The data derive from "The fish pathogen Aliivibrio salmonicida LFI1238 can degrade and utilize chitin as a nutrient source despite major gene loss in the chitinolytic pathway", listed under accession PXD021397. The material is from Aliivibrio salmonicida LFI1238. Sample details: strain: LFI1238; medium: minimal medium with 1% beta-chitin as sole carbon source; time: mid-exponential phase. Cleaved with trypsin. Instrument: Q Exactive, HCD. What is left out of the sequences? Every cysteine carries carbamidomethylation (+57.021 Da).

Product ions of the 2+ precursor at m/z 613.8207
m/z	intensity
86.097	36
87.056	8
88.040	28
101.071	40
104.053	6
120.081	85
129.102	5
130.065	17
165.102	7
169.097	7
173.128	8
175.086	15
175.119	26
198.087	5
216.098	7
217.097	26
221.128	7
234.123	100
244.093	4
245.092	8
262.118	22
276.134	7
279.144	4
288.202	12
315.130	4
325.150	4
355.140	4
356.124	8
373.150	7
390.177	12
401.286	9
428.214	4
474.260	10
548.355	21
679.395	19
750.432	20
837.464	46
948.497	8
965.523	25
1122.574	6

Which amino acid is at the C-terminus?
Arginine [R].

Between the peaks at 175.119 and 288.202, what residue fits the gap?
With a residue mass of 113.084, leucine or isoleucine (L/I) matches the gap of 113.083.

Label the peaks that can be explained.
- 175.12: y1 +R
- 288.20: y2 +L
- 401.29: y3 +I
- 548.36: y4 +F
- 679.40: y5 +M
- 750.43: y6 +A
- 837.46: y7 +S
- 965.52: y8 +Q
- 262.12: b2 +NF
- 390.18: b3 +Q
- 948.50: y8-NH3
- 474.26: y8-H2O(2+)
- 245.09: b2-NH3
- 373.15: b3-NH3
- 87.06: a1
- 234.12: a2
- 198.09: internal QS-H2O
- 216.10: internal QS
- 276.13: internal FQ
- 86.10: imm. L/I
- 101.07: imm. Q
- 104.05: imm. M
- 120.08: imm. F

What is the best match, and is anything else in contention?
NFQSAMFILR (99%)